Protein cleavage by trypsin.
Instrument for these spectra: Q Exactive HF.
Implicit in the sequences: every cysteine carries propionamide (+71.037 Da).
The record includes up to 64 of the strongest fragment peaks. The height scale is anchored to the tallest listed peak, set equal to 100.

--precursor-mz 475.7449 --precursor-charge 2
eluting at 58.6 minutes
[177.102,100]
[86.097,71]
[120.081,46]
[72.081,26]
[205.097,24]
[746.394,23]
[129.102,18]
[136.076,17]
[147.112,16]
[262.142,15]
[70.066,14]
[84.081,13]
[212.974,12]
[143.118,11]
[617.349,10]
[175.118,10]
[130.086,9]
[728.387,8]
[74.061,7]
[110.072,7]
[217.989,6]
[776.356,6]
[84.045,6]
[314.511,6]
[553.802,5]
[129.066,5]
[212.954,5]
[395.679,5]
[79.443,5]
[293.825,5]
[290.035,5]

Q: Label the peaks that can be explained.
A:
- immonium E-H2O, 84.045
- immonium K-NH3, 84.081
- immonium L/I, 86.097
- immonium F, 120.081
- y1-H2O, 129.102
- y1-NH3, 130.086
- y1, 147.112
- a2, 177.102
- b2, 205.097
- y2, 262.142
- y5, 617.349
- y6-H2O, 728.387
- y6, 746.394

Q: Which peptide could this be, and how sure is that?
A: GFEELLDK
Probability correct: 0.99